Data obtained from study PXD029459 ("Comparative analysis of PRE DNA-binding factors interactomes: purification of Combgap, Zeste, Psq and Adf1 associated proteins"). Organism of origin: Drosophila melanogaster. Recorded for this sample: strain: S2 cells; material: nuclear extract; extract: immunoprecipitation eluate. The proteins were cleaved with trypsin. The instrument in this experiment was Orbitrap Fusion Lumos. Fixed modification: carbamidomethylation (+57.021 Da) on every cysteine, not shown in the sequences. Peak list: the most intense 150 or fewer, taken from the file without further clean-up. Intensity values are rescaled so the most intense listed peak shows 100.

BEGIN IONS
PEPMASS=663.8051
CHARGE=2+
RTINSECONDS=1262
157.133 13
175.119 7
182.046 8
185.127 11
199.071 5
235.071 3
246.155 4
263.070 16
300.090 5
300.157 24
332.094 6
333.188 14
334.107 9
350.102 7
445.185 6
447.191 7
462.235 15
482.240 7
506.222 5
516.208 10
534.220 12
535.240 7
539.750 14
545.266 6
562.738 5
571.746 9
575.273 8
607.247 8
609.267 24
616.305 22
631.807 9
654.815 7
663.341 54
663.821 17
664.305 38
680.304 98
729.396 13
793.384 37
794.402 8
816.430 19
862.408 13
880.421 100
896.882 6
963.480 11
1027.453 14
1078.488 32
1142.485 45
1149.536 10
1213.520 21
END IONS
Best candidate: IADM(+15.99)SLAM(+15.99)ESAR
Chance of being right: 99%
Chemical formula: C52H91N15O21S2
Monoisotopic mass: 1325.5955 Da
Explained intensity: 69%
Protein's organism: Drosophila melanogaster
Observed mass: 1325.596 Da
Order not shown by the fragments: none
Peak labels: 157.133: a2; 175.119: y1; 185.127: b2; 246.155: y2; 263.070: internal DM(+15.99); 300.157: b3; 333.188: y3; 334.107: internal ADM(+15.99); 350.102: internal DM(+15.99)S; 447.191: b4; 462.235: y4; 516.208: b5-H2O; 534.220: b5; 545.266: y5-CH4SO; 562.738: y10-H2O++; 571.746: y10++; 609.267: y5; 616.305: y6-CH4SO; 631.807: p-CH4SO++; 680.304: y6; 793.384: y7; 862.408: y8-H2O; 880.421: y8; 1027.453: y9; 1078.488: y10-CH4SO; 1142.485: y10; 1213.520: y11